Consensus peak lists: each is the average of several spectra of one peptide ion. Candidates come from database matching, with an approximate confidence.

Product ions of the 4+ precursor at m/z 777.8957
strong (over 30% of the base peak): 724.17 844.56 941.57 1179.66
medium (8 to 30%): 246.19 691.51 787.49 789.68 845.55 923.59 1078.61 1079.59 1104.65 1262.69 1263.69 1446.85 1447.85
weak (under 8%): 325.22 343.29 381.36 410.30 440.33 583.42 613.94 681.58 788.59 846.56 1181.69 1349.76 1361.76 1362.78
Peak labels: 246.19 -> y(2), 583.42 -> y(5), 681.58 -> b(12)^2+, 691.51 -> b(6), 724.17 -> y(14)^2+, 787.49 -> y(7), 788.59 -> y(7) iso1, 789.68 -> y(15)^2+, 844.56 -> y(8), 845.55 -> y(8) iso1, 923.59 -> b(8)-18, 941.57 -> b(8), 1078.61 -> y(10), 1079.59 -> y(10) iso1, 1104.65 -> b(9), 1179.66 -> y(11), 1262.69 -> b(11), 1349.76 -> y(13), 1361.76 -> b(12), 1362.78 -> b(12) iso1, 1446.85 -> y(14), 1447.85 -> y(14) iso1
Best candidate: HTELPLSYYTGVLGMPGLTAYGGFTHVAR (99%)
PTMs: none
Formula: C143H214N36O40S
Calculated mass: 3107.5539 Da
Share of listed intensity explained: 90%
Cleavages seen: 14 of 28
Order not shown by the fragments: H1-L6, S7-Y8, T10-G11, L13-G14, G17-L18, A20-Y21, G23-F24, T25-V27, A28-R29

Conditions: Sample: Zea mays. The technique used to fragment the peptides was HCD. Fragment m/z values are accurate only to about 0.5.